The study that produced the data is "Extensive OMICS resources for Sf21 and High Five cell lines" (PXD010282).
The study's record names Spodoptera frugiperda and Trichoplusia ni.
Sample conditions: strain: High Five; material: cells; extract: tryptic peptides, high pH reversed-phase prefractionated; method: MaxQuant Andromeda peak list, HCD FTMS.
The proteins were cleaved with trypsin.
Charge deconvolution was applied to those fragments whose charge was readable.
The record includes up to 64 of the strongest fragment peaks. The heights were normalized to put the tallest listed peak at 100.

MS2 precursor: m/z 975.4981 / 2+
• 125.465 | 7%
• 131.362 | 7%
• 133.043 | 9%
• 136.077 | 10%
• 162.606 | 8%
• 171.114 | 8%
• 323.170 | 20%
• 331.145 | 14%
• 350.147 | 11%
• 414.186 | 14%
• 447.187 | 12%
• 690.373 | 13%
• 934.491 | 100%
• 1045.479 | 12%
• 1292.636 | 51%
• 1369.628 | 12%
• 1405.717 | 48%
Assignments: 133.043 C(cam) immonium; 171.114 b2; 331.145 b3; 414.186 b4-H2O; 447.187 internal PFSD; 690.373 y6; 934.491 y8; 1292.636 y11; 1405.717 y12
Ranking:
  GLC[+57.0215]TILTQEPFSDIVEK (90%)
Mods: carbamidomethylation on C3
Calculated mass: 1948.9816 Da
Precursor error: +0.0 ppm
Matched intensity: 75%
Protein match: Uncharacterized protein LOC113503217 isoform X2 (LOC113503217, A0A7E5WJN7)
Species: Trichoplusia ni
Observed mass: 1948.982 Da